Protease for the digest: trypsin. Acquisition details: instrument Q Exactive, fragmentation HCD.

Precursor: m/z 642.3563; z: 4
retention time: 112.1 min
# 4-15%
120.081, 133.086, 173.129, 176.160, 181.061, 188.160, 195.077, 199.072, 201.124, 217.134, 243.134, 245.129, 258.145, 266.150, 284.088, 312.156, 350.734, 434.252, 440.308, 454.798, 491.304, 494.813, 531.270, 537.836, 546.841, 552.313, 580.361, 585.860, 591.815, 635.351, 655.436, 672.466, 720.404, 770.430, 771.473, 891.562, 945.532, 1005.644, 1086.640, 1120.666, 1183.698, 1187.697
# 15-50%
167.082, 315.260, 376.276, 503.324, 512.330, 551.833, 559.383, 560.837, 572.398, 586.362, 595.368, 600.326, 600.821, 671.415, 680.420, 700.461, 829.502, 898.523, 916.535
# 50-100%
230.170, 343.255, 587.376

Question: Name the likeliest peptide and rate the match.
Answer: (+229.16)-IPFLESLGLPS(+79.97)PPRT(+79.97)PVK(+229.16) - 99%

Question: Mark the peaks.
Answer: 376.28 [y_1], 572.40 [y_3], 552.31 [y_7^2], 343.26 [b_1], 440.31 [b_2], 587.38 [b_3], 700.46 [b_4], 829.50 [b_5], 916.54 [b_6], 1086.64 [b_8], 655.44 [y_4-98], 454.80 [y_6-98^2], 1005.64 [y_7-98], 503.32 [y_7-98^2], 635.35 [y_9-98^2], 720.40 [y_11-98^2], 898.52 [b_6-18], 315.26 [a_1], 559.38 [a_3], 672.47 [a_4], 173.13 [int(SL-28)], 201.12 [int(SL)], 217.13 [int(PF-28)], 243.13 [int(LE)], 245.13 [int(PF)], 258.15 [int(SLG)], 120.08 [immonium F], 230.17 [intact tag]

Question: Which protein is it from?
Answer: Anion exchange protein (Slc4a4, E9Q8N8), residues 1050 to 1067.

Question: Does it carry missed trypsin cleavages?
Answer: Yes, 1; the enzyme did not cut after R14.

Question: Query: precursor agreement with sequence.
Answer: Error +7.1 ppm vs. calculated m/z 642.3517.